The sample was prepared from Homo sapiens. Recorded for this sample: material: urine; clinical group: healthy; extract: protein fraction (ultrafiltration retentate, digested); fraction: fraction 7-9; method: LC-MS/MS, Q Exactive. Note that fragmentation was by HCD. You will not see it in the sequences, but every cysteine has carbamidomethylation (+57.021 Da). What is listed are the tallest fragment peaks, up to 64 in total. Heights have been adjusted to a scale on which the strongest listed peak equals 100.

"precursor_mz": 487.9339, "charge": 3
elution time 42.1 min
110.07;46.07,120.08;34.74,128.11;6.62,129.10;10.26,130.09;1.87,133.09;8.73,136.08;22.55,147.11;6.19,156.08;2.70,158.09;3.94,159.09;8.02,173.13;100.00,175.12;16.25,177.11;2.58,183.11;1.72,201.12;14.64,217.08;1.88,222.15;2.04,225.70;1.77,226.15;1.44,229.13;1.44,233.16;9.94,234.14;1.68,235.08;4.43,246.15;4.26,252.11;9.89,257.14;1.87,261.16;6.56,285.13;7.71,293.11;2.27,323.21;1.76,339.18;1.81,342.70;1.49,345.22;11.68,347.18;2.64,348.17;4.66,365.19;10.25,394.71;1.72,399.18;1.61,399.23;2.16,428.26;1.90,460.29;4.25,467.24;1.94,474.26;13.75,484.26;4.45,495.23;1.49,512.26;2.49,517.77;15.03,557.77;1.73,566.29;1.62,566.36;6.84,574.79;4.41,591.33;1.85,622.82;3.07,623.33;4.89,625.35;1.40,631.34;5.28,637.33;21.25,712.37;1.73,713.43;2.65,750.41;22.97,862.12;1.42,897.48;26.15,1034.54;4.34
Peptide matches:
  SLLNHFLYEVAR: 99%
Modifications: none
Formula: C68H104N18O18
Calculated monoisotopic mass: 1460.7776 Da
Precursor mass error: +1.6 ppm
Protein: Afamin (AFM, P43652)
Position in protein: 157-168
Precursor neutral mass: 1460.780 Da
Order taken from the database: S1-L2
Matched peaks:
  110.07 immonium H
  120.08 immonium F
  136.08 immonium Y
  158.09 y1-NH3
  173.13 a2
  175.12 y1
  183.11 b2-H2O
  201.12 b2
  229.13 y2-NH3
  233.16 internal FL-CO
  246.15 y2
  252.11 internal NH
  257.14 internal HF-CO
  261.16 internal FL
  285.13 internal HF
  293.11 internal YE
  345.22 y3
  365.19 internal LNH
  399.18 internal NHF
  474.26 y4
  512.26 internal LNHF
  517.77 y8++
  566.29 y9-NH3++
  574.79 y9++
  622.82 y10-NH3++
  631.34 y10++
  637.33 y5
  712.37 b6
  750.41 y6
  897.48 y7
  1034.54 y8